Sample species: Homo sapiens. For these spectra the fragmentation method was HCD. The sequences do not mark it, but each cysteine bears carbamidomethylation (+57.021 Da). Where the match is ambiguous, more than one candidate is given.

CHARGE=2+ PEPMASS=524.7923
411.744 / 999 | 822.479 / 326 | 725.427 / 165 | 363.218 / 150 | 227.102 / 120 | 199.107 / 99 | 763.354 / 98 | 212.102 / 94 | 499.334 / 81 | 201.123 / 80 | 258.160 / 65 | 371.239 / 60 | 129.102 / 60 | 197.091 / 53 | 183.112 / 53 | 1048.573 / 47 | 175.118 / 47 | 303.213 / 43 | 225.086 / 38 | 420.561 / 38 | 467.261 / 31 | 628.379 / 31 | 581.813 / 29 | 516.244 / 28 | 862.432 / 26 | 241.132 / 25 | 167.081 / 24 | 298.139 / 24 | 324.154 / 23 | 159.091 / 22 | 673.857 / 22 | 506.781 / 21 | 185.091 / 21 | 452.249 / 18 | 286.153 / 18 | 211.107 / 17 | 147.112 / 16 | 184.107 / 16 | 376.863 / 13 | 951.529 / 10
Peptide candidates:
- PEPPEKPVR	confident, 99%
Modifications: none; Error: -1.2 ppm; Matched intensity: 70%; Source protein: Bridging integrator 2 (BIN2, Q9UBW5); Position in protein: 469-477; Protein's organism: Homo sapiens
Assigned peaks:
ion	m/z
y1	175.118
y3	371.239
y4	499.334
y5	628.379
y6	725.427
y6++	363.218
y7	822.479
y7++	411.744
y8	951.529
b2	227.102
b3	324.154
y8-H2O++	467.261
a2	199.107
prec	1048.573
internal PPEK	452.249